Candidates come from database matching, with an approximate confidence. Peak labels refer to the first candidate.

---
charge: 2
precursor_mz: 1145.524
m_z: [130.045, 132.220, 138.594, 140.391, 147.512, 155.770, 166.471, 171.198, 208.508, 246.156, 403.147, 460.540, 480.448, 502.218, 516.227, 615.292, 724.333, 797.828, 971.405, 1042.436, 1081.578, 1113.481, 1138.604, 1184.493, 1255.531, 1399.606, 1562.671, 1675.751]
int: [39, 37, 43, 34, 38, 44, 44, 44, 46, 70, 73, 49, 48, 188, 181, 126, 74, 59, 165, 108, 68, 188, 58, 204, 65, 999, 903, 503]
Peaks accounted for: 246.156 y2+ +AR; 724.333 y6+; 971.405 y8+ +SC(+57.02); 1042.436 y9+ +A; 1113.481 y10+ +A; 1184.493 y11+ +A; 1255.531 y12+ +A; 1399.606 y14+ +GS; 1562.671 y15+ +Y; 1675.751 y16+ +I; 502.218 b5+; 615.292 b6+ +I; 403.147 internal-SDAE
Peptide: VSDAEIIYGSAAAASC(+57.02)PEHDAR
Probability correct: 0.99
Mods: carbamidomethylation on C16; Elemental formula: C95H148N28O36S; Calculated mass: 2289.0332 Da; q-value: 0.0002; Protein: Cullin-2 (LOC113502276, A0A7E5WGP3); Protein positions: 127-148; Observed mass: 2289.033 Da; Order taken from the database: V1-E5, G9-S10, S15-C16, P17-D20, A21-R22

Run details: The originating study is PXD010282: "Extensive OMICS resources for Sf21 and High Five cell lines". The study's record names Spodoptera frugiperda and Trichoplusia ni. Recorded for this sample: strain: High Five; material: cells; extract: tryptic peptides, high pH reversed-phase prefractionated; method: MaxQuant Andromeda peak list, HCD FTMS. Protease: trypsin. Charge deconvolution was applied to those fragments whose charge was readable.